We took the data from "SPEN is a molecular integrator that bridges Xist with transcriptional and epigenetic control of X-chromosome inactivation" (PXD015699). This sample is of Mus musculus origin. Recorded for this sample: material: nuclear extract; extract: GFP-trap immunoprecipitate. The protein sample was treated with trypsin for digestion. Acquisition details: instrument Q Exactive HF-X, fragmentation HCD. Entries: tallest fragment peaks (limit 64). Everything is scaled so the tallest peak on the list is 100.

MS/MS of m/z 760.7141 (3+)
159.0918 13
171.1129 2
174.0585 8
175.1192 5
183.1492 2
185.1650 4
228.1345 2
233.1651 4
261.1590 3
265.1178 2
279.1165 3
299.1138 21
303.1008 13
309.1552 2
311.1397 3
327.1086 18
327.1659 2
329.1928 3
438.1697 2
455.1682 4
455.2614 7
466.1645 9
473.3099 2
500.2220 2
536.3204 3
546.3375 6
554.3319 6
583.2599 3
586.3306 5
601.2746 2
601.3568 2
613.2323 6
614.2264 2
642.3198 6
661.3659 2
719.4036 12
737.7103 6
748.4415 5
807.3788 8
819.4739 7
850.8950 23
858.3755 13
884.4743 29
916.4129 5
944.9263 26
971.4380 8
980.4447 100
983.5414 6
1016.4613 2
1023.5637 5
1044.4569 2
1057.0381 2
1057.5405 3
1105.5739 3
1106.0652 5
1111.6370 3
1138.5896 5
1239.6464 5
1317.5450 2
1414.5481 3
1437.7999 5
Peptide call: [+42.0106]-MEYFMVPTQKVPSLQHFR
Certainty: 0.99
Theoretical neutral mass: 2279.1231 Da; Error: -1.2 ppm; Intensity explained: 24%; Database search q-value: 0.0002; Protein: Activator protein 4 (Tfap4, Q9JIZ5); Taxon: Mus musculus; Neutral mass: 2279.120 Da; Residues whose order the peaks leave open: M5-V6, P7-Q9, P12-F17
Interpreted peaks: b1 = 174.0585, y1 = 175.1192, b2 = 303.1008, internal PTQ-H2O = 309.1552, internal PTQ = 327.1659, a3 = 438.1697, internal PTQK = 455.2614, b3 = 466.1645, internal PTQKV = 554.3319, b4 = 613.2323, y12^2+ = 719.4036, y7 = 884.4743, y8 = 983.5414, y9 = 1111.6370, y12 = 1437.7999